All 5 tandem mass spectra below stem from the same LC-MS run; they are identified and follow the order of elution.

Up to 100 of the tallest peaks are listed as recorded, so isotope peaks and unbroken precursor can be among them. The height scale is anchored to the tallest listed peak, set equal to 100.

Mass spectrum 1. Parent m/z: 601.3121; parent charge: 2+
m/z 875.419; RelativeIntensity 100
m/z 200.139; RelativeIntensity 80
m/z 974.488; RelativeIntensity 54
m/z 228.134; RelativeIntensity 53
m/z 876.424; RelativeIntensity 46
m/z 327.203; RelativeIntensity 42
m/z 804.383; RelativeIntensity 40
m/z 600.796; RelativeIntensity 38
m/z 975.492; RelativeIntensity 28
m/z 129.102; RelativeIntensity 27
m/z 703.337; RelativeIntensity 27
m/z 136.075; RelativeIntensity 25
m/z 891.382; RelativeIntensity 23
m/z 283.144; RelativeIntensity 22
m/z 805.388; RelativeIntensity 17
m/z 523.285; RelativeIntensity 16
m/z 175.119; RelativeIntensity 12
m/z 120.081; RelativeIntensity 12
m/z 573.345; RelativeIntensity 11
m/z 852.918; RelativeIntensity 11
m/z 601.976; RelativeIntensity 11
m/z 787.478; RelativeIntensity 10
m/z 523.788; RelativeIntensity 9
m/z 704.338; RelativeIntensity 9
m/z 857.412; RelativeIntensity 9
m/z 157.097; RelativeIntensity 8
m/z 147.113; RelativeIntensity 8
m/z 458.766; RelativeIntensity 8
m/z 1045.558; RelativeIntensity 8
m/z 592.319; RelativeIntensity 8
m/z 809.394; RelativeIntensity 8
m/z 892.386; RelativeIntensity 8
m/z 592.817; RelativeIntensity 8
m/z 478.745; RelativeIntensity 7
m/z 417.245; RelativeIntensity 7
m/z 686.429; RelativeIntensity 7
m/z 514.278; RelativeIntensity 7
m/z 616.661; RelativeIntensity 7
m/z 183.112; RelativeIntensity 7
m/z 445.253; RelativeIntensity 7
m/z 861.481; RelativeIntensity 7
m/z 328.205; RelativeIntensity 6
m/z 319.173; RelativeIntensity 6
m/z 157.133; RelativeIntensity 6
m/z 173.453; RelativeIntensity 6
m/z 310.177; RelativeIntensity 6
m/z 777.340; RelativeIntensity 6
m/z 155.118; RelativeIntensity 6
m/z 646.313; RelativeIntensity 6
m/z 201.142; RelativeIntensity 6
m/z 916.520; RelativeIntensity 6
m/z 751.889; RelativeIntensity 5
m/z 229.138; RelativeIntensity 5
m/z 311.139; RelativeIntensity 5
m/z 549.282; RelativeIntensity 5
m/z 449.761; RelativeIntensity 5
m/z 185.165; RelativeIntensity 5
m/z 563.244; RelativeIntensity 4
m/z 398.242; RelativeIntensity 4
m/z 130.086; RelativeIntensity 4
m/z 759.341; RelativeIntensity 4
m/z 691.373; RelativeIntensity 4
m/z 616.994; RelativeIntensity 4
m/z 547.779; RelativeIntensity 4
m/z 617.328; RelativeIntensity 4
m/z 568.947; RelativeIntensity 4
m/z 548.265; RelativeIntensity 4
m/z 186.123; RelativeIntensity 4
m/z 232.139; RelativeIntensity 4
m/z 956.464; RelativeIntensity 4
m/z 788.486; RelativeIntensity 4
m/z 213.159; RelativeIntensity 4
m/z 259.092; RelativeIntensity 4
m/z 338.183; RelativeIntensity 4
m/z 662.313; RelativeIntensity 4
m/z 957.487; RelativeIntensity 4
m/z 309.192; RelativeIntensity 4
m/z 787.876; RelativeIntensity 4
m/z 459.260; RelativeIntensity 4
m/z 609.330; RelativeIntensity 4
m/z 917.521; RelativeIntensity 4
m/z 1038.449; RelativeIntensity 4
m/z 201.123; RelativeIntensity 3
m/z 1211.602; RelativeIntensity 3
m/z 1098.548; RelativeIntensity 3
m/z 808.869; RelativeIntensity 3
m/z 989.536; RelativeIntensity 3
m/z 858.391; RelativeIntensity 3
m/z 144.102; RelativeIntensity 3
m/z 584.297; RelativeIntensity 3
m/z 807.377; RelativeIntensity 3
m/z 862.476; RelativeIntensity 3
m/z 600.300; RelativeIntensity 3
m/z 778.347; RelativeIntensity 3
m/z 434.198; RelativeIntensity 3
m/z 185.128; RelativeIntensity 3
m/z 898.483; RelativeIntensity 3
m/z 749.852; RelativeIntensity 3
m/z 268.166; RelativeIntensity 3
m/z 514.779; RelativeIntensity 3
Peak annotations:
y1 +R	175.119
y3 +IE	417.245
y5 +ND	646.313
y6 +G	703.337
y7 +T	804.383
y8 +A	875.419
y9 +V	974.488
b2 +NL	228.134
b3 +V	327.203
b4 +A	398.242
y8-18	857.412
y8-17	858.391
y9-18^2	478.745
b3-18	309.192
b3-17	310.177
a2	200.139
internal-LV-28	185.165
internal-LV	213.159
a2 isotope	201.142
b2 isotope	229.138
b3 isotope	328.205
y6 isotope	704.338
y7 isotope	805.388
y8 isotope	876.424
y9 isotope	975.492
Suggested sequence: NLVATGNDIER
Probability correct: 0.99
Theoretical neutral mass: 1200.6099 Da | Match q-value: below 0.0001 | Taxon: [Clostridium] asparagiforme
Probable second peptide in the scan: GVEETLKNVGR, charge 2, m/z 601.33; its peaks: b2 157.097, y2 232.139, y4 445.253, y5 573.345, y6 686.429, y7 787.478, y8 916.520, y9 1045.558

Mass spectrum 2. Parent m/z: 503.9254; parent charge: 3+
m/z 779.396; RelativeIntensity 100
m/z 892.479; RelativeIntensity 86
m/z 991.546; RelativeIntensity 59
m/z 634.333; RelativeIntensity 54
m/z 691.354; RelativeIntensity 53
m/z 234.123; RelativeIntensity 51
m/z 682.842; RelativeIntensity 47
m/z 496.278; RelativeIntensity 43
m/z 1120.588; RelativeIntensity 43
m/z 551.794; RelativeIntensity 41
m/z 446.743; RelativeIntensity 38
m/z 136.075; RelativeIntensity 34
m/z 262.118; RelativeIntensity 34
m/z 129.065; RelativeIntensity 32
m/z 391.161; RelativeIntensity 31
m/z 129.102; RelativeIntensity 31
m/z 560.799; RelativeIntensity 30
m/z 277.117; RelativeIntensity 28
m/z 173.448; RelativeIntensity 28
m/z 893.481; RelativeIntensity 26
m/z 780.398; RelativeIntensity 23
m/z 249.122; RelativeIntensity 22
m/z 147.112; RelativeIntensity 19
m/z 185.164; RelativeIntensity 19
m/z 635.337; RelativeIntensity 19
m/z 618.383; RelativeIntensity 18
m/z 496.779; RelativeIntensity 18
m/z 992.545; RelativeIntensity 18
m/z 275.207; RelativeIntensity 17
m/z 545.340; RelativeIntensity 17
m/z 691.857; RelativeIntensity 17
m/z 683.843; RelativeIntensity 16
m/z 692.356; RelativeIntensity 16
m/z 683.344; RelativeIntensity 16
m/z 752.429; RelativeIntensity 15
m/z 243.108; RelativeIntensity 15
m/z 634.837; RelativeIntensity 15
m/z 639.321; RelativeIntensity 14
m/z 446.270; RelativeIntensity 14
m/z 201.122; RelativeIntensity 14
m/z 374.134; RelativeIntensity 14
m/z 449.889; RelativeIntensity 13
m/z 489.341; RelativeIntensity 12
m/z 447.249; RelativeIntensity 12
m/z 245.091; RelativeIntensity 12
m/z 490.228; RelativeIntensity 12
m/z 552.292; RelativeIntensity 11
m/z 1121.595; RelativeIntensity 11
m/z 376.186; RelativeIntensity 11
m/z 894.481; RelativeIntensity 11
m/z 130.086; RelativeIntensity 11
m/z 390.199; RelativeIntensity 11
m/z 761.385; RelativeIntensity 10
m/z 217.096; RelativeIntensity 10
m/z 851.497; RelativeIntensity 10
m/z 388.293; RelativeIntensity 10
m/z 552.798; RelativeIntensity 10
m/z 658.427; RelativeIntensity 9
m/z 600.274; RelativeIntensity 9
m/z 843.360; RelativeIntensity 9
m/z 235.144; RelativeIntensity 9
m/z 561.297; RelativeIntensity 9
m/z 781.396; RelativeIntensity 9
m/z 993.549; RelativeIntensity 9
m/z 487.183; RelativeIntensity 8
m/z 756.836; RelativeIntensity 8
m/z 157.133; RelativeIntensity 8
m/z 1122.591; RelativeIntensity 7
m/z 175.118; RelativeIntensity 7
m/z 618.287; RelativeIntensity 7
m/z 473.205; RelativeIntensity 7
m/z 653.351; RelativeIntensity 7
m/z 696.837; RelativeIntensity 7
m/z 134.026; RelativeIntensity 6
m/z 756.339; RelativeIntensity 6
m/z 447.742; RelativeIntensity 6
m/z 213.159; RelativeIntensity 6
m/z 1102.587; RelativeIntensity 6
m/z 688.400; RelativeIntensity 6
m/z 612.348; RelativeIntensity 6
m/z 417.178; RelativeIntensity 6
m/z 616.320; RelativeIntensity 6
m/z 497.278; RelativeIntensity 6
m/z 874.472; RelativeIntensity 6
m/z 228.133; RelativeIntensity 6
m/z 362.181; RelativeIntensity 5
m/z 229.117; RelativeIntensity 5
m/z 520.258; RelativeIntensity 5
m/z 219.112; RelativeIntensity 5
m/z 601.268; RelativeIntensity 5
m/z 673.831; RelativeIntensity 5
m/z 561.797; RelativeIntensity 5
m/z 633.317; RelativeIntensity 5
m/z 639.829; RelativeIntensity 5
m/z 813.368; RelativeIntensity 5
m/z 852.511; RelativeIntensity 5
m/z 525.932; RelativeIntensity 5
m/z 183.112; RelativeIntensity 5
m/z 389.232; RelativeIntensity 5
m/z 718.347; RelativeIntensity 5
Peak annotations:
y1 +K	147.112
y2 +K	275.207
y3 +I	388.293
y4 +T	489.341
y5 +E	618.383
y6 +C[+58.0055]	779.396
y6^2	390.199
y7 +L	892.479
y7^2	446.743
y8 +V	991.546
y8^2	496.278
y9 +E	1120.588
y9^2	560.799
y10^2 +F	634.333
y11^2 +N	691.354
b2 +GA	129.065
b3 +N	243.108
b6 +FEV	618.287
y1-18	129.102
y1-17	130.086
y6-18	761.385
y7-18	874.472
y9-18	1102.587
y9-18^2	551.794
y11-17^2	682.842
b6-18	600.274
internal-VL-28	185.164
internal-EV-28	201.122
internal-VL	213.159
internal-EV	229.117
internal-NF-28	234.123
internal-FE-28	249.122
internal-NF	262.118
internal-FE	277.117
internal-FEV	376.186
internal-NFE	391.161
internal-NFEV	490.228
y7^2 isotope	447.249
y8^2 isotope	496.779
y8^2 2nd isotope	497.278
y9-18^2 isotope	552.292
y9-18^2 2nd isotope	552.798
y9^2 isotope	561.297
y9^2 2nd isotope	561.797
y10^2 isotope	634.837
y10^2 2nd isotope	635.337
y11-17^2 isotope	683.344
y11-17^2 2nd isotope	683.843
y11^2 isotope	691.857
y11^2 2nd isotope	692.356
y6 isotope	780.398
y6 2nd isotope	781.396
y7 isotope	893.481
y7 2nd isotope	894.481
y8 isotope	992.545
y8 2nd isotope	993.549
y9 isotope	1121.595
y9 2nd isotope	1122.591
Suggested sequence: GANFEVLC[+58.0055]ETIKK
Probability correct: 0.90
Probable second peptide in the scan: AGLKPDAVVLVATVR, charge 3, m/z 503.64; its peaks: y1 175.118, y4 446.270, y5 545.340, y6 658.427, b8 752.429, b9 851.497

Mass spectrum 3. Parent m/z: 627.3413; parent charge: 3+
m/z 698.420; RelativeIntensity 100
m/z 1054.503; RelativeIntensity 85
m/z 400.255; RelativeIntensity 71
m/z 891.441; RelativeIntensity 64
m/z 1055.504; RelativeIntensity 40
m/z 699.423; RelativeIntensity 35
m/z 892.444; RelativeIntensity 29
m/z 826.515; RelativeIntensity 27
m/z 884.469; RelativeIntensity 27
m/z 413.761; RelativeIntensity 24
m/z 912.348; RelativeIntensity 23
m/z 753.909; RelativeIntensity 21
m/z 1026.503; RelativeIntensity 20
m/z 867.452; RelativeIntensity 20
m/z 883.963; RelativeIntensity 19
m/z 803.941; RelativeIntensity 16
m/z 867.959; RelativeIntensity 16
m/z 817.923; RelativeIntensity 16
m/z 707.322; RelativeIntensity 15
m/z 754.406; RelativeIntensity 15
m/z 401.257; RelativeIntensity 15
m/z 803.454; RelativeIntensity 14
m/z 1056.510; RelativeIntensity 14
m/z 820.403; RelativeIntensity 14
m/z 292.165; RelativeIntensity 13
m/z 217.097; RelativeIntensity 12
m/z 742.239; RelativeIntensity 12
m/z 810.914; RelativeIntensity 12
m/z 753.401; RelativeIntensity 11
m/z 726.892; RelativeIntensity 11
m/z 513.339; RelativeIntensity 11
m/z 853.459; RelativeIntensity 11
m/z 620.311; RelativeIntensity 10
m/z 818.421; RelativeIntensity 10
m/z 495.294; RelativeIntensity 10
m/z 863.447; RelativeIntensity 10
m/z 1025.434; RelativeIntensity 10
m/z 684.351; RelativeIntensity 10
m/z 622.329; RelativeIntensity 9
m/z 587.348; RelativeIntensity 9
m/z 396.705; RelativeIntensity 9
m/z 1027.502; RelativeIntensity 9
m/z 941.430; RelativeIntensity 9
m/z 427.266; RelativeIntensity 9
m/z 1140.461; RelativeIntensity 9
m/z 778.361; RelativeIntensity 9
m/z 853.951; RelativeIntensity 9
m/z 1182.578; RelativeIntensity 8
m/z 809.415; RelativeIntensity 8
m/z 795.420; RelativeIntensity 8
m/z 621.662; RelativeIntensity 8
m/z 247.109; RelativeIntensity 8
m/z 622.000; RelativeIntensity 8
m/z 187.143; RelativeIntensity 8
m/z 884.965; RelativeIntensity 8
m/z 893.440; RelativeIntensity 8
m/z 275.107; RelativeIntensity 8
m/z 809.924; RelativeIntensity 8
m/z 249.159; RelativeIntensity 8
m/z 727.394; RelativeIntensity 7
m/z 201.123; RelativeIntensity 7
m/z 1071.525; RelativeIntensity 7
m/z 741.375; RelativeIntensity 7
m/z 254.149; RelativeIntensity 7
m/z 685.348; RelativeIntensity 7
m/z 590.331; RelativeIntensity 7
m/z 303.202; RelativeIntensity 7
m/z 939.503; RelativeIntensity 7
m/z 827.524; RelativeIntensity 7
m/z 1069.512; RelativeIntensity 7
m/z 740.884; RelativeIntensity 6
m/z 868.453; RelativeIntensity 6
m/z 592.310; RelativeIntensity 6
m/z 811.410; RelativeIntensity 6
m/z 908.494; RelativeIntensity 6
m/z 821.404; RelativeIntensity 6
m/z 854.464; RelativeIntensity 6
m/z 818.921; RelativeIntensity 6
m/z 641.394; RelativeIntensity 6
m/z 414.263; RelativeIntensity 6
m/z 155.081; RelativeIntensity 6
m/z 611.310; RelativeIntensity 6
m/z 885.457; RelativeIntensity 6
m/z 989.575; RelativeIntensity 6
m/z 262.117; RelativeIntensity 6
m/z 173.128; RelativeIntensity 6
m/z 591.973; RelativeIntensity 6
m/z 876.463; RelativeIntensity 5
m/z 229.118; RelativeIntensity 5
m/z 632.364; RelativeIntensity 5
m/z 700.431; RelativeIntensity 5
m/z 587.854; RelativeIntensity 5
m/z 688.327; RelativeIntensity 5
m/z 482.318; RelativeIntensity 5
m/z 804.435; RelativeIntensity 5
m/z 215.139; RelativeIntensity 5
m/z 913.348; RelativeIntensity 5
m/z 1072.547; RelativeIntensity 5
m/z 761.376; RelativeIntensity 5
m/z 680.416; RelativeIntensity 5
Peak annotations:
y3 +GVK	303.202
y4 +P	400.255
y5 +I	513.339
y6 +Q	641.394
y7 +G	698.420
y8 +K	826.515
y8^2	413.761
y9 +Y	989.575
y9^2	495.294
y11^2 +LA	587.348
y14^2 +FRE	803.454
y15^2 +C[+58.0055]	883.963
b2 +IC[+58.0055]	275.107
b5 +FRE	707.322
b6 +L	820.403
b7 +A	891.441
b8 +Y	1054.503
b9 +K	1182.578
b10^2 +G	620.311
b11^2 +Q	684.351
b12^2 +I	740.884
b14^2 +PG	817.923
b15^2 +V	867.452
b10-18^2	611.310
b14-17^2	809.415
a2	247.109
a7	863.447
a8	1026.503
parent-17^3	621.662
internal-PG	155.081
internal-PGV	254.149
internal-YK	292.165
internal-KGQI	427.266
y4 isotope	401.257
y8^2 isotope	414.263
y11^2 isotope	587.854
parent-17^3 isotope	622.000
parent-17^3 2nd isotope	622.329
y7 isotope	699.423
y7 2nd isotope	700.431
b14^2 isotope	818.421
b14^2 2nd isotope	818.921
b6 isotope	821.404
y8 isotope	827.524
b15^2 isotope	867.959
b15^2 2nd isotope	868.453
y15^2 isotope	884.469
y15^2 2nd isotope	884.965
b7 isotope	892.444
b7 2nd isotope	893.440
a8 isotope	1027.502
b8 isotope	1055.504
b8 2nd isotope	1056.510
Suggested sequence: IC[+58.0055]FRELAYKGQIPGVK
Probability correct: 0.90
Taxon: Enterocloster citroniae

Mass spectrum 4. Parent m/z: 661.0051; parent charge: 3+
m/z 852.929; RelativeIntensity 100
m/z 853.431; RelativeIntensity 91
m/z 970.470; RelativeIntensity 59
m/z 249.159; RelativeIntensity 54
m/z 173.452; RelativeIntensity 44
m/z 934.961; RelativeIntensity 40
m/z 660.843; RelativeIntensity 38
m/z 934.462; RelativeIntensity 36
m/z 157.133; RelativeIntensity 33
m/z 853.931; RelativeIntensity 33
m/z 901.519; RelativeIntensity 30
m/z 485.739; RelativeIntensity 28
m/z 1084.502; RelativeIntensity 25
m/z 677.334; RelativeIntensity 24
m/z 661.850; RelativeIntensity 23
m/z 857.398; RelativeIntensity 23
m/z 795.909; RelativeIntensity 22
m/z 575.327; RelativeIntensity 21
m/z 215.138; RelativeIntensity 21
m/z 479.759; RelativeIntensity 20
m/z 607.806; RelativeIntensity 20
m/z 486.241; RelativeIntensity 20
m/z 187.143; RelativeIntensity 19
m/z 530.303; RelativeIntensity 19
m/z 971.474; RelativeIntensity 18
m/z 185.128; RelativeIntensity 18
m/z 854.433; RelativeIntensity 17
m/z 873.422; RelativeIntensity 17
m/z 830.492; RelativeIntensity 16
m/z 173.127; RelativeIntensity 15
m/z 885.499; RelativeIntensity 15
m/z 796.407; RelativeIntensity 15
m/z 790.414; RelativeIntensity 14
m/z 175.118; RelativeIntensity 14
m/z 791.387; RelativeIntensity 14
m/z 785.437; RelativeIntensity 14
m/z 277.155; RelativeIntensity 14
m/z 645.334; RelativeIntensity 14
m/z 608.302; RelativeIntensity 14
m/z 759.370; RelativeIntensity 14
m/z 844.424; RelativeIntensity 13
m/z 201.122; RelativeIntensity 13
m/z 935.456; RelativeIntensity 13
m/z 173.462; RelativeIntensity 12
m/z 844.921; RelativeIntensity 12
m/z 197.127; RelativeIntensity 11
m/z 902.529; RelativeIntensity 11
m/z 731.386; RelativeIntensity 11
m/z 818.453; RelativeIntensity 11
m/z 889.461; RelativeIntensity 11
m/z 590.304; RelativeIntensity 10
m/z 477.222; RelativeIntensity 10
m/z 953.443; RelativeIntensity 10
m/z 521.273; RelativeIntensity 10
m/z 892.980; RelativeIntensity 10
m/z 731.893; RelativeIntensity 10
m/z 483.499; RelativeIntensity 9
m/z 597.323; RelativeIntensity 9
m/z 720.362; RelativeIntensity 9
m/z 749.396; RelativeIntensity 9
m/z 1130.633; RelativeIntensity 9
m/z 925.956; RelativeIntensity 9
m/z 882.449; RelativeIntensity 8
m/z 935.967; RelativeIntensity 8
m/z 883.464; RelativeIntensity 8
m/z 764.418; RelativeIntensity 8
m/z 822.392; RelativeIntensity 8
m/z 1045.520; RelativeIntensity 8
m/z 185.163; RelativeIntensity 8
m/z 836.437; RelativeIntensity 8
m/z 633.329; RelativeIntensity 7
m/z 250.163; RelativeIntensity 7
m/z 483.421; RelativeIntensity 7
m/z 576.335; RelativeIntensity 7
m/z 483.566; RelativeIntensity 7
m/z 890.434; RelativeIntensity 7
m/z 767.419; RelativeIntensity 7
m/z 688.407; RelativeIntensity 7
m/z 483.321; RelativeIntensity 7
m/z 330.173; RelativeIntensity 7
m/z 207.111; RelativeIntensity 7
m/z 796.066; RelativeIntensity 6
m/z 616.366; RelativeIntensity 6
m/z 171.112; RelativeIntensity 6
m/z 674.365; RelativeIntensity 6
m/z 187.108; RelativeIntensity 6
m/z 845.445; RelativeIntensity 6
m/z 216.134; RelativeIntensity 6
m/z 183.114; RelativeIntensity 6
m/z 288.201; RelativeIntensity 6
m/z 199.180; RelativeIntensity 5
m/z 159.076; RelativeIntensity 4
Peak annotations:
y1 +R	175.118
y2 +L	288.201
y4 +WT	575.327
y5 +I	688.407
y7 +AA	830.492
y8 +A	901.519
y11^2 +TTK	616.366
y13^2 +DD	731.386
y14^2 +E	795.909
y15^2 +N	852.929
y16^2 +Y	934.462
b2 +LY	277.155
y15-17^2	844.424
y16-17^2	925.956
a2	249.159
a2 isotope	250.163
y4 isotope	576.335
y13^2 isotope	731.893
y14^2 isotope	796.407
y15-17^2 isotope	844.921
y15^2 isotope	853.431
y15^2 2nd isotope	853.931
y15^2 3rd isotope	854.433
y8 isotope	902.529
y16^2 isotope	934.961
y16^2 2nd isotope	935.456
Suggested sequence: LYNEDDTTKAAAIWTLR
Probability correct: 0.99
Theoretical neutral mass: 1979.9953 Da | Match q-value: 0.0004 | Taxon: Enterocloster hominis
Probable second peptide in the scan: AILTSELGINPNNDGNAIR, charge 3, m/z 661.35; its peaks: b2 185.128, y5 530.303, y6 645.334, y7 759.370, b8 785.437, y9 970.470

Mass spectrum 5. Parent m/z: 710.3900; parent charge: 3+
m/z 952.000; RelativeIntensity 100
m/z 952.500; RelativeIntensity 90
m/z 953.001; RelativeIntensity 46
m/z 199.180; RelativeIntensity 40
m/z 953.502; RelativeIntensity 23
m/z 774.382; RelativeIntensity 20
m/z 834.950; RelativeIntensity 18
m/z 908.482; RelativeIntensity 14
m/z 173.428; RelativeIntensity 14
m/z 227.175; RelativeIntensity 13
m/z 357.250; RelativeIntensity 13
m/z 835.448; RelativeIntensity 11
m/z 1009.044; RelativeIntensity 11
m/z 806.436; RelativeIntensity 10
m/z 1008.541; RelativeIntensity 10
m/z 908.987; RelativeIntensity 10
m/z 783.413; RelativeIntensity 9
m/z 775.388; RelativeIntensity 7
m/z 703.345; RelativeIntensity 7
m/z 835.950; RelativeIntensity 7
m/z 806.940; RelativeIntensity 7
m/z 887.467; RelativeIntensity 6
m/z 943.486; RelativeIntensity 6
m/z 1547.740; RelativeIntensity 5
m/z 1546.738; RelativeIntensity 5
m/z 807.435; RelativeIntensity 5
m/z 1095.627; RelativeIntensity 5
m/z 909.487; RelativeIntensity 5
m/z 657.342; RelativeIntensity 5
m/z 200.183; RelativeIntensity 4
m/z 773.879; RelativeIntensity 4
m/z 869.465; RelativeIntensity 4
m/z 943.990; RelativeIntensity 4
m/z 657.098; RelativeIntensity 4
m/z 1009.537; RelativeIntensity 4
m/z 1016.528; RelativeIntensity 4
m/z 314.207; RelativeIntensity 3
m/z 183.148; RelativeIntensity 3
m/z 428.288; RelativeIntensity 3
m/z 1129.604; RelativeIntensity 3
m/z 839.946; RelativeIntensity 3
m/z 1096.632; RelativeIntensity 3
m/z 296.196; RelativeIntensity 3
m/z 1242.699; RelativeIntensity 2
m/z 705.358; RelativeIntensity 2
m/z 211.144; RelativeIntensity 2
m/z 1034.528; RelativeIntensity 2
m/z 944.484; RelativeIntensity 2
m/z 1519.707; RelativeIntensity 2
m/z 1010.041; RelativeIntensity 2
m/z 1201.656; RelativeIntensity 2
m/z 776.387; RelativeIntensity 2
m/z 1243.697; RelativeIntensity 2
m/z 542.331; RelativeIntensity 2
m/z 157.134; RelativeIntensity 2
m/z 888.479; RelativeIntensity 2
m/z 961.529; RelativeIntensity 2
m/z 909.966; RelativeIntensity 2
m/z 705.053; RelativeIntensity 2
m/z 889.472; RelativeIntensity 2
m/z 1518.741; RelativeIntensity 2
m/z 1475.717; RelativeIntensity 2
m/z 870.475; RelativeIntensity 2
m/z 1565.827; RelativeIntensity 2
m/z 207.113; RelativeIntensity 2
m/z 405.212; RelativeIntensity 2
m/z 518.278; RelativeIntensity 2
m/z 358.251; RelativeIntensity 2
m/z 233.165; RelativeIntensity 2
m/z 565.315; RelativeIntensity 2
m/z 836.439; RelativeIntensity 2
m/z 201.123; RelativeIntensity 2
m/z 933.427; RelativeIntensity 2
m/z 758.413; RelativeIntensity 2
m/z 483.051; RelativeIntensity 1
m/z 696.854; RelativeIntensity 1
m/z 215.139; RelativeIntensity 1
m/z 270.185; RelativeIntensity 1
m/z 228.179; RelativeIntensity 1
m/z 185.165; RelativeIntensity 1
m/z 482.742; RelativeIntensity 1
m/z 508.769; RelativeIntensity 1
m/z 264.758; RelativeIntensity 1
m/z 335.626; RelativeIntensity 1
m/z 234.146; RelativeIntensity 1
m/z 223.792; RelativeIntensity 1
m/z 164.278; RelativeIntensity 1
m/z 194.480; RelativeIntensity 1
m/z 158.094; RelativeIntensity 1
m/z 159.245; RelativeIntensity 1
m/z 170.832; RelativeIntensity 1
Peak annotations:
y3 +PIK	357.250
y4 +A	428.288
y5 +N	542.331
y6 +C[+58.0055]	703.345
y7 +A	774.382
y8 +L	887.467
y9 +F	1034.528
y14^2	806.436
y15^2 +G	834.950
y16^2 +F	908.482
y17^2 +S	952.000
y18^2 +I	1008.541
b2 +II	227.175
b3 +S	314.207
b10	1095.627
b11 +F	1242.699
y17-17^2	943.486
b3-18	296.196
a2	199.180
internal-PL-28	183.148
internal-IS	201.123
internal-PL	211.144
internal-ISFG	405.212
a2 isotope	200.183
b2 isotope	228.179
y3 isotope	358.251
y7 isotope	775.388
y7 2nd isotope	776.387
y14^2 isotope	806.940
y14^2 2nd isotope	807.435
y15^2 isotope	835.448
y15^2 2nd isotope	835.950
y16^2 isotope	908.987
y16^2 2nd isotope	909.487
y17-17^2 isotope	943.990
y17-17^2 2nd isotope	944.484
y17^2 isotope	952.500
y17^2 2nd isotope	953.001
y17^2 3rd isotope	953.502
y18^2 isotope	1009.044
y18^2 2nd isotope	1009.537
y18^2 3rd isotope	1010.041
b10 isotope	1096.632
b11 isotope	1243.697
Suggested sequence: IISFGPRPLNFLAC[+58.0055]NAPIK
Probability correct: 0.90

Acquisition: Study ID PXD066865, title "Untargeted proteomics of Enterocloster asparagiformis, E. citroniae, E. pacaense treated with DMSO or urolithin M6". Sample conditions: material: cell lysate; treatment: vehicle (DMSO); time: 4 h. Protein digestion was performed with trypsin. Tandem mass spectra were obtained on Orbitrap Fusion.